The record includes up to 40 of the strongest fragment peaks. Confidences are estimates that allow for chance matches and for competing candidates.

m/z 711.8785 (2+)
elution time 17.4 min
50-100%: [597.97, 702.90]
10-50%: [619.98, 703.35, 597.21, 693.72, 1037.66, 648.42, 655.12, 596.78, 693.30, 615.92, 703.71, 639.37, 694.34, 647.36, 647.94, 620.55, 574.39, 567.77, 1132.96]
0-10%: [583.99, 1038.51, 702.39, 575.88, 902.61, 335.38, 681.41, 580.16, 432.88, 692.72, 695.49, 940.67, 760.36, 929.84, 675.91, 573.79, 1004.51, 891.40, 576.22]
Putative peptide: ALSNPSARPHTGSK [highly likely, 90%]
Elemental formula: C59H99N21O20; Explained intensity: 22%; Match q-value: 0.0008; Precursor neutral mass: 1421.742 Da; Order taken from the database: A1-L2, S6-K14
Labelled peaks: 576.22 y(11)++, 619.98 y(12)++, 702.90 precursor-H2O++, 940.67 y(9)+, 1037.66 y(10)+, 1038.51 y(10)+ M+1

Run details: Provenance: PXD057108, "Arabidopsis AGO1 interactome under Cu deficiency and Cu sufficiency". The sample analysed here came from Arabidopsis thaliana. The study searches for proteins interacting with ARGONAUTE 1 (AGO1) in Arabidopsis seedlings grown under copper deficiency or copper sufficiency. Twin-Strep-tagged AGO1 complexes from independent transgenic lines were affinity purified and identified by tandem MS, with a TST-GFP line as a control for nonspecific binding. Sample details: strain: Col-0; material: seedlings; time: 12 days growth; extract: Strep-Tactin affinity purification of TST-AGO1 complexes. The protein sample was treated with trypsin for digestion. Fragmentation was carried out by CID, with Orbitrap Fusion as the instrument. The fragment scans are low resolution (about ±0.5 m/z).